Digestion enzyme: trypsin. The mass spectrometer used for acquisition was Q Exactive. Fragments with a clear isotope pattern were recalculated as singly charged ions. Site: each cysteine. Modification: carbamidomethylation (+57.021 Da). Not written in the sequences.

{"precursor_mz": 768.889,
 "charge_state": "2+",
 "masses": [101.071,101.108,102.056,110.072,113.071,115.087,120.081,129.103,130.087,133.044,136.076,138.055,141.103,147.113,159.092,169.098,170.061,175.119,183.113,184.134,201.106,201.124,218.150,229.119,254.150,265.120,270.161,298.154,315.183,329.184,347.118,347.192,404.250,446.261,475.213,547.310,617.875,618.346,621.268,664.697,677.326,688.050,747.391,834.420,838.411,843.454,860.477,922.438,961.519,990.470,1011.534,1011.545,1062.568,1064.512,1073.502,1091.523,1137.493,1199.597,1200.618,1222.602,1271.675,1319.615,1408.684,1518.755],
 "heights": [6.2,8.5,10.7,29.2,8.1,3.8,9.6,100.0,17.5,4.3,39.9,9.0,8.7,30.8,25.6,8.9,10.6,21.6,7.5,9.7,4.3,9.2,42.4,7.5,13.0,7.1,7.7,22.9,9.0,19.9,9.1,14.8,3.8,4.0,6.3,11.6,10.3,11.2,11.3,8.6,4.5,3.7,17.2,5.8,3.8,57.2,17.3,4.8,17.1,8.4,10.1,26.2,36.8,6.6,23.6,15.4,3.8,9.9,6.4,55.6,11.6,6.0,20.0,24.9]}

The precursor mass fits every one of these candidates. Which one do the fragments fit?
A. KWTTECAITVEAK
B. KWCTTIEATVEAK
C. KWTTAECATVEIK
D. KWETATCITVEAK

KWCTTIEATVEAK, labeled B.

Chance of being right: 0.99
Ions assigned:
y1-H2O 129.103
y8-NH3 843.454
y11 1222.602
y2 218.150
y10 1062.568
y1 147.113
W immonium 159.092
b9-H2O 1073.502
b2-NH3 298.154
y12 1408.684
y3-H2O 329.184
y1-NH3 130.087
y8 860.477
y7 747.391
y9 961.519
b9 1091.523
y3 347.192
y5 547.310
y6 618.346
E immonium 102.056
y2-NH3 201.124
internal WC 347.118
b2 315.183
a1 101.108
b8 990.470
internal VE 229.119
b3 475.213
C(cam) immonium 133.044
y4 446.261